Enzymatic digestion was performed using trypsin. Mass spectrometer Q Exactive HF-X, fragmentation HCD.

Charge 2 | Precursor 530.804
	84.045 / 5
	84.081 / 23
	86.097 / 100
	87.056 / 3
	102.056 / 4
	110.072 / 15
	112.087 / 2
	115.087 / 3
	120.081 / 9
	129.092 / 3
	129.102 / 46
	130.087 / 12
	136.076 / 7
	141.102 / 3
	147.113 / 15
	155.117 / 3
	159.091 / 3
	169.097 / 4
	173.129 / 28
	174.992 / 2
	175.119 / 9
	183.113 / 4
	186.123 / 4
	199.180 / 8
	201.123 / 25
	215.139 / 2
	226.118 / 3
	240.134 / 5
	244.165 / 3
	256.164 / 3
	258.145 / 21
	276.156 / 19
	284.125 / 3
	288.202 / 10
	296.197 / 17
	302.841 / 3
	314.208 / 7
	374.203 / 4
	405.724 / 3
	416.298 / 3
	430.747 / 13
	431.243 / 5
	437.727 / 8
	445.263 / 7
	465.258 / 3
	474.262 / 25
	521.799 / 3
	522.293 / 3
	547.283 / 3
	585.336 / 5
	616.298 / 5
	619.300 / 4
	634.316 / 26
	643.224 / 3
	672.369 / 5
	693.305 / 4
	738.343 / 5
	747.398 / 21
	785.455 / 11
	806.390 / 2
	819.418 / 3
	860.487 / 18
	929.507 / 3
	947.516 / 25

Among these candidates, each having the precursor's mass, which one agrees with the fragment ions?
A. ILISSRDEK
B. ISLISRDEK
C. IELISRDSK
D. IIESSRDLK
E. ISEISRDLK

It is B, ISLISRDEK. Series b and y, matched ions: 7 for A, 13 for B, 3 for C, 3 for D and 6 for E.

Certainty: confident, 99%
Fragment ions: 84.045 [E-H2O immonium] | 84.081 [K-NH3 immonium] | 86.097 [L/I immonium] | 102.056 [E immonium] | 112.087 [R-NH3 immonium] | 129.102 [y1-H2O] | 130.087 [y1-NH3] | 147.113 [y1] | 173.129 [a2] | 183.113 [b2-H2O] | 201.123 [b2] | 258.145 [y2-H2O] | 276.156 [y2] | 296.197 [b3-H2O] | 314.208 [b3] | 374.203 [y6++] | 430.747 [y7++] | 465.258 [y8-H2O++] | 474.262 [y8++] | 521.799 [parent-H2O++] | 522.293 [parent-NH3++] | 547.283 [y4] | 634.316 [y5] | 747.398 [y6] | 785.455 [b7] | 860.487 [y7] | 929.507 [y8-H2O] | 947.516 [y8]